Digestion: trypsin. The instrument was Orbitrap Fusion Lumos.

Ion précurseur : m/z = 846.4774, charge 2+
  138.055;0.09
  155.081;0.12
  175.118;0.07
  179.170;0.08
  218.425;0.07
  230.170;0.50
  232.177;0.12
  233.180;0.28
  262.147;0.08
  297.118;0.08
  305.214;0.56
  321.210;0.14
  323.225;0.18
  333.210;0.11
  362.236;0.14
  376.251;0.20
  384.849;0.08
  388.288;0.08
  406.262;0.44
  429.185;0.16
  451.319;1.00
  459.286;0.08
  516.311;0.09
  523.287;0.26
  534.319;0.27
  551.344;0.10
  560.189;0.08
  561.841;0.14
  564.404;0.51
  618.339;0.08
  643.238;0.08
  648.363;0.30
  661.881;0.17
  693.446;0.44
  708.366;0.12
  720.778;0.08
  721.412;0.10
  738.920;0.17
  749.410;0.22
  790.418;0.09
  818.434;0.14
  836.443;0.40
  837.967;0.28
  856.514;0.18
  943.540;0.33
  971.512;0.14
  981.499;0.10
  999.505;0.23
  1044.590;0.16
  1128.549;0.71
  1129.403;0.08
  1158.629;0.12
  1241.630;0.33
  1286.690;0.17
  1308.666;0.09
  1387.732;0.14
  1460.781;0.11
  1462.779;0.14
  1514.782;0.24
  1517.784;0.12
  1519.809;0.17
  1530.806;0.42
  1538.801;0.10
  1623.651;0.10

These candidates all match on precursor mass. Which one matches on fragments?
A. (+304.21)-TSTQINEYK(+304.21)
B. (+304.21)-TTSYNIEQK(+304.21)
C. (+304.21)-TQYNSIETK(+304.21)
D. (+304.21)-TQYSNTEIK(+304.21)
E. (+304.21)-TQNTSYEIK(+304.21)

Which one? E, (+304.21)-TQNTSYEIK(+304.21). Looking at matched b and y ions, we get 4 for A, 4 for B, 6 for C, 10 for D and 16 for E.

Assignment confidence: confident
Fragment matches: 451.319: y1+, 564.404: y2+, 693.446: y3+, 856.514: y4+, 943.540: y5+, 1044.590: y6+, 1158.629: y7+, 1286.690: y8+, 406.262: b1+, 534.319: b2+, 648.363: b3+, 749.410: b4+, 836.443: b5+, 999.505: b6+, 1128.549: b7+, 1241.630: b8+, 516.311: b2-H2O+, 818.434: b5-H2O+, 981.499: b6-H2O+, 721.412: a4+, 971.512: a6+, 837.967: precursor-NH3++, 305.214: tag ion